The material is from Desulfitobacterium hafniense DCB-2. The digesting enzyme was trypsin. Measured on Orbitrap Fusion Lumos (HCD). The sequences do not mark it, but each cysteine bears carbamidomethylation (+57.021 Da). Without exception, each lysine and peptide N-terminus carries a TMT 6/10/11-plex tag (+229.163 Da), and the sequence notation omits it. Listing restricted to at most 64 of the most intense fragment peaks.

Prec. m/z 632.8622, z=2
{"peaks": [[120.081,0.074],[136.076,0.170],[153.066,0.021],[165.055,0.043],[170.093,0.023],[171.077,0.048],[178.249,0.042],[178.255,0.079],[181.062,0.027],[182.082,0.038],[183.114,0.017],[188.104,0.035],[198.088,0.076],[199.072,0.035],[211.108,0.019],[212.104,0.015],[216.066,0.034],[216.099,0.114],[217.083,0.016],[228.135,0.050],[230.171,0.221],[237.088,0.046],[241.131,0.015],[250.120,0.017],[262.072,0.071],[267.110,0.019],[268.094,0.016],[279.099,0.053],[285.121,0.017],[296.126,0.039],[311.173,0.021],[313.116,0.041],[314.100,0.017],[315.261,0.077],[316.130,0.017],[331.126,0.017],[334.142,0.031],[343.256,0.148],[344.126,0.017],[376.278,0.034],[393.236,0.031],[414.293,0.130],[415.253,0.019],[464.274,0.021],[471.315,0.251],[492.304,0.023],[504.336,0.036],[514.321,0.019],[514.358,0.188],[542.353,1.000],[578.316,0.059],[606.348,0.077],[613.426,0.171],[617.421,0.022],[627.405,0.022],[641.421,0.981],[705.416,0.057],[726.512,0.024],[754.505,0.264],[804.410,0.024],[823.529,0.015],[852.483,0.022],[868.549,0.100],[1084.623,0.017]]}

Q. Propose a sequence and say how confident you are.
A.
* IAGAVINTNY: confident

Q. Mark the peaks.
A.
ion	m/z
imm. Y	136.08
y1	182.08
int. NT-CO	188.10
int. NT-H2O	198.09
int. NT	216.10
int. IN	228.14
cleaved tag	230.17
y2-NH3	279.10
y2	296.13
a1	315.26
b1	343.26
b2	414.29
b3	471.32
a4	514.36
b4	542.35
a5	613.43
b5	641.42
a6	726.51
b6	754.51
b7	868.55

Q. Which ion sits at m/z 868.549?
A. Ion b7 is the peak at m/z 868.549: the first 7 residues (IAGAVIN), charge 1+.